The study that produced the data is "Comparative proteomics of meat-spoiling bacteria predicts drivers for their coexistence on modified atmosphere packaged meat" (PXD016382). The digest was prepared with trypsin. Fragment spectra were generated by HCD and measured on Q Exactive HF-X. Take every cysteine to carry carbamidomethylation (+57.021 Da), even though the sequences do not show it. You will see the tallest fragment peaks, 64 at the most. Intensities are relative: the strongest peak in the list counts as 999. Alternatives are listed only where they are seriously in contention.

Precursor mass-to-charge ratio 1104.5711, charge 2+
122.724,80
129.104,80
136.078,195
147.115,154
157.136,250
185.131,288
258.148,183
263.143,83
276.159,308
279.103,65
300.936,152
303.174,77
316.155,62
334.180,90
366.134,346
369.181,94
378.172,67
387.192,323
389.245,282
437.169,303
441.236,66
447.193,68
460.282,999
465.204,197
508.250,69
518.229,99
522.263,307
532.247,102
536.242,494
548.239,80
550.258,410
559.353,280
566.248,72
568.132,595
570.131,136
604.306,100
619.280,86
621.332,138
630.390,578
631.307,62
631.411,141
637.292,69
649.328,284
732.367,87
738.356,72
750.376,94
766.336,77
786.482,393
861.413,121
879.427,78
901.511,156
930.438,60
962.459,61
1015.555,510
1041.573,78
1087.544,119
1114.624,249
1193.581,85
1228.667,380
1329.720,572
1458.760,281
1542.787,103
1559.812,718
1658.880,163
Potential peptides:
1) AISDYVTETNVNDGVAVAIEK | near certain, 99%
Mods: none
Formula: C95H154N24O36
Monoisotopic mass: 2207.0958 Da
Error: +14.4 ppm
Matched intensity: 76%
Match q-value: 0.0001
Observed mass: 2207.128 Da
Fragment annotation:
y1-H2O 129.104
imm Y 136.078
y1 147.115
a2 157.136
b2 185.131
y2-H2O 258.148
int YV 263.143
y2 276.159
int DY 279.103
int ISD 316.155
int SDY 366.134
b4-H2O 369.181
int DYV 378.172
b4 387.192
y3 389.245
y4 460.282
int SDYV 465.204
a5 522.263
b5-H2O 532.247
b5 550.258
y5 559.353
a6 621.332
y6 630.390
b6 649.328
b7-H2O 732.367
b7 750.376
y8 786.482
b8-H2O 861.413
b8 879.427
y9 901.511
b9-H2O 962.459
y10 1015.555
y11 1114.624
b11 1193.581
y12 1228.667
y13 1329.720
y14 1458.760
y15-NH3 1542.787
y15 1559.812
y16 1658.880